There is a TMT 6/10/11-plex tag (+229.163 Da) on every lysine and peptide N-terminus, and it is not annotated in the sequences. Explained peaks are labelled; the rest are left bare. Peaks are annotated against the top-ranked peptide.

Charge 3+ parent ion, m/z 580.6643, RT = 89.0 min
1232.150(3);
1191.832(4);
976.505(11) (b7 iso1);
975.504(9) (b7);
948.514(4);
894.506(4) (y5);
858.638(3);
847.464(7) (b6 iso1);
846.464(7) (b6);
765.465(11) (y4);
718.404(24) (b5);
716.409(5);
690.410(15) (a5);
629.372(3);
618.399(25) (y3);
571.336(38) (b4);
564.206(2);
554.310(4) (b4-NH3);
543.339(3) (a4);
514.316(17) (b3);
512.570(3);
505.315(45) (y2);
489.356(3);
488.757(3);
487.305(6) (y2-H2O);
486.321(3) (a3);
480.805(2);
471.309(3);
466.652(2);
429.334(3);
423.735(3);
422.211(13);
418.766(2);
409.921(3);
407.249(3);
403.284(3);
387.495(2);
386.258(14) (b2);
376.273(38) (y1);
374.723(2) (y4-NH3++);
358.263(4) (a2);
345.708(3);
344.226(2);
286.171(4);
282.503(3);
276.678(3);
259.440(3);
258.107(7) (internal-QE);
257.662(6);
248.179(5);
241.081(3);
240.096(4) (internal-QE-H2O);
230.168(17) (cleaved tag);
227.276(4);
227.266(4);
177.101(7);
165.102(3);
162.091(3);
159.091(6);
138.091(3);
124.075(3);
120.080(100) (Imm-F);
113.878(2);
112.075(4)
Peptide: GVQGFQEFLEK - confident
PTMs: only the fixed ones; Calculated monoisotopic mass: 1738.9660 Da; Mass error: +2.9 ppm; Explained intensity: 74%; Backbone bonds with an ion: 9 of 10; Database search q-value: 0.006; Protein: Constitutive coactivator of PPAR-gamma-like protein 2 (FAM120C, Q9NX05); Taxon: Homo sapiens; Precursor neutral mass: 1738.971 Da

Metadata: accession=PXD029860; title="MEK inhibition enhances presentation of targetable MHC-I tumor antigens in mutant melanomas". The sample was sourced from Homo sapiens. Protease used: trypsin. Instrument used: Orbitrap Exploris 480. Fragmentation used: HCD.